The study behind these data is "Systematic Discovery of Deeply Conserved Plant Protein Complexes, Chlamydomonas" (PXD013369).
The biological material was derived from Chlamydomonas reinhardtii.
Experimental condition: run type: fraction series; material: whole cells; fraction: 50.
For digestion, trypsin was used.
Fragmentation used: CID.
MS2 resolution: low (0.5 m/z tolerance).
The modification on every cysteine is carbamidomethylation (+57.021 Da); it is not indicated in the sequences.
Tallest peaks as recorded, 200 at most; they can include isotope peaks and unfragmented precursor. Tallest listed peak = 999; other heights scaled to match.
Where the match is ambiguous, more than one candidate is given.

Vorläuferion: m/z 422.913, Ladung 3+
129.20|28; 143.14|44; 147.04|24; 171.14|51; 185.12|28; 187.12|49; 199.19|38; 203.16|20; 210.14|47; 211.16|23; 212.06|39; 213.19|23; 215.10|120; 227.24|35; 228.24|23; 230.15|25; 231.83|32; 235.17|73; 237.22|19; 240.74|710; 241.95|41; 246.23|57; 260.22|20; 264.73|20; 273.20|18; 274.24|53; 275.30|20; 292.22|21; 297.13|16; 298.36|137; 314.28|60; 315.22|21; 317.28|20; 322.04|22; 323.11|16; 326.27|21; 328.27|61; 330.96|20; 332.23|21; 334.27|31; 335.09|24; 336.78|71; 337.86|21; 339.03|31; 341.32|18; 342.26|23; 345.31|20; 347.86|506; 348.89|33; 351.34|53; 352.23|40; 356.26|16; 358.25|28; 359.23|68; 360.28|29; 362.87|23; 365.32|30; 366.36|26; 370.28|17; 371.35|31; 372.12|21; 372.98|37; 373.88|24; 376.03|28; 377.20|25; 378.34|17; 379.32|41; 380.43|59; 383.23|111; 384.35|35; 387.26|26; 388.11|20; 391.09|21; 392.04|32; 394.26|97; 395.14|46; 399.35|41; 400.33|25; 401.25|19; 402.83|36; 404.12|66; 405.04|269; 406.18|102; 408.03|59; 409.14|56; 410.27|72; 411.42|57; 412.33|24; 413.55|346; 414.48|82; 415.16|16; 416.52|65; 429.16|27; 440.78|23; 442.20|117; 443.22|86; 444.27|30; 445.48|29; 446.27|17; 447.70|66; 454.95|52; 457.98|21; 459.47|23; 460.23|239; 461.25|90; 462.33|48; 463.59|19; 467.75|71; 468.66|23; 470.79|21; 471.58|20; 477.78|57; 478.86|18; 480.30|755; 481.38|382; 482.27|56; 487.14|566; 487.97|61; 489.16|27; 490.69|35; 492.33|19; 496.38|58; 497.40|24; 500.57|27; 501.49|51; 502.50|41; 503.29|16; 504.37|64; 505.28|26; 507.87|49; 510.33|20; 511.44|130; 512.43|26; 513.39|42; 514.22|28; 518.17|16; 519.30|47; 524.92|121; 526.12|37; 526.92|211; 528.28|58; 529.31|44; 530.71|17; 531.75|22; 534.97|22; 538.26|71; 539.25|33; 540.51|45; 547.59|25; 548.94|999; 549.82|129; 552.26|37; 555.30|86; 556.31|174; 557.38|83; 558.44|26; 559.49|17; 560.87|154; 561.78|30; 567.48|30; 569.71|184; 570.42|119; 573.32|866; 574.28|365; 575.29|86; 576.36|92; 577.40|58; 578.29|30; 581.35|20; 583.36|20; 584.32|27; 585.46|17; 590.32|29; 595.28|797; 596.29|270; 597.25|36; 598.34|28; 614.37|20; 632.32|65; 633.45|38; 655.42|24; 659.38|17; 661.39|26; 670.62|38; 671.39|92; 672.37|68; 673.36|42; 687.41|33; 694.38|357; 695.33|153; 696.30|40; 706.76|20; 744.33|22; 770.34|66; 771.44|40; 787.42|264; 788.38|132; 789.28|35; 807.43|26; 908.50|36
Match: KMVTIVDPHVK - 0.99
Mods: none
Molecular formula: C57H99N15O15S
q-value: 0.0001
From protein: Glucosidase II subunit alpha (CHLRE_03g190500v5, A0A2K3DYA8)
Residues: 403-413
Observed mass: 1265.717 Da
Identified fragments:
- 383.23: y3 +HVK
- 480.30: y4 +P
- 240.74: y4^2
- 595.28: y5 +D
- 298.36: y5^2
- 694.38: y6 +V
- 347.86: y6^2
- 807.43: y7 +I
- 908.50: y8 +T
- 569.71: y10^2 +MV
- 260.22: b2 +KM
- 359.23: b3 +V
- 460.23: b4 +T
- 573.32: b5 +I
- 787.42: b7 +VD
- 394.26: b7^2
- 511.44: b9^2 +PH
- 442.20: b4-18
- 555.30: b5-18
- 556.31: b5-17
- 560.87: b10^2 or y10-18^2
- 384.35: y3 isotope
- 461.25: b4 isotope
- 557.38: b5-17 isotope
- 574.28: b5 isotope
- 596.29: y5 isotope
- 695.33: y6 isotope
- 788.38: b7 isotope